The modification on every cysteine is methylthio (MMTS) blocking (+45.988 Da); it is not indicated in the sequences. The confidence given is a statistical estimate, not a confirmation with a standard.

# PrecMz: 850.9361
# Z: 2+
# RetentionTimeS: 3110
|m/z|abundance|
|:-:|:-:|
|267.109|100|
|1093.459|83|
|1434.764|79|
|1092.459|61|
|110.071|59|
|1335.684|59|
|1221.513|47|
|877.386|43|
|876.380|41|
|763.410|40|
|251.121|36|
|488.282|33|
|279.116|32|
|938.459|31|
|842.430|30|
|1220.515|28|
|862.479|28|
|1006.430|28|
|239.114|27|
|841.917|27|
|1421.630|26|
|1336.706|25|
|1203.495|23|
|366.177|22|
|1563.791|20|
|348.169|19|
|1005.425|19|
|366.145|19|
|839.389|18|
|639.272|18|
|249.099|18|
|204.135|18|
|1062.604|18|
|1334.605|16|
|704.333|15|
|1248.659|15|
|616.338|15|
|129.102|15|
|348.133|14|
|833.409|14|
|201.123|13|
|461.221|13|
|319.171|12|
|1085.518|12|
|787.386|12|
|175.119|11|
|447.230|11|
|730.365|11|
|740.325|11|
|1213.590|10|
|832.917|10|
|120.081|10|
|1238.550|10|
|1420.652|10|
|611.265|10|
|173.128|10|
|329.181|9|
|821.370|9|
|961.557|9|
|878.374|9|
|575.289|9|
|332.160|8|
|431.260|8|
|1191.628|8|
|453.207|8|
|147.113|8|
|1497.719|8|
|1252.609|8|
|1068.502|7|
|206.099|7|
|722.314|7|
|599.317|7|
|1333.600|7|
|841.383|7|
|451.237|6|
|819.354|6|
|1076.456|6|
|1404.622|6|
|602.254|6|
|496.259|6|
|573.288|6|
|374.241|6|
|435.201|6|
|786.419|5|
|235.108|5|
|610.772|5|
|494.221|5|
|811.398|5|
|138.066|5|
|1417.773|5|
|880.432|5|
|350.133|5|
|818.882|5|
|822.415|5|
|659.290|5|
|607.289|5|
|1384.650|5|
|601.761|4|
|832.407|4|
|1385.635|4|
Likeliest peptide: HEVSGETVVFQGGGLGK, 0.99
Modified residues: none
Formula: C74H117N21O25
Monoisotopic mass: 1699.8529 Da
Share of listed intensity explained: 51%
Backbone bonds with an ion: 16 of 16
Observed mass: 1699.858 Da
Residues whose order the peaks leave open: none
Peak identities: [(147.113, "y1"), (204.135, "y2"), (374.241, "y4"), (431.260, "y5"), (488.282, "y6"), (616.338, "y7"), (763.410, "y8"), (862.479, "y9"), (961.557, "y10"), (1062.604, "y11"), (1191.628, "y12"), (1248.659, "y13"), (1335.684, "y14"), (1434.764, "y15"), (1563.791, "y16"), (267.109, "b2"), (366.177, "b3"), (453.207, "b4"), (639.272, "b6"), (740.325, "b7"), (839.389, "b8"), (938.459, "b9"), (1085.518, "b10"), (1213.590, "b11"), (607.289, "b11++"), (1384.650, "b14"), (1497.719, "b15"), (129.102, "y1-H2O"), (599.317, "y7-NH3"), (249.099, "b2-H2O"), (348.169, "b3-H2O"), (435.201, "b4-H2O"), (722.314, "b7-H2O"), (821.370, "b8-H2O"), (1252.609, "b12-H2O"), (239.114, "a2"), (811.398, "a8"), (841.917, "precursor-H2O++"), (842.430, "precursor-NH3++"), (173.128, "int. TV-CO"), (201.123, "int. TV"), (110.071, "imm(H)"), (120.081, "imm(F)")]

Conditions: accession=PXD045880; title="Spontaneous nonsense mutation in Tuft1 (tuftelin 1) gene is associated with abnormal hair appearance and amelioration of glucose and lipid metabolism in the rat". Organism(s): Rattus norvegicus. Sample details: strain: BXH6 recombinant inbred; material: liver; genotype: Tuft1 nonsense mutant. Digested with trypsin. MS2 spectra: HCD, acquired on Orbitrap Exploris 480.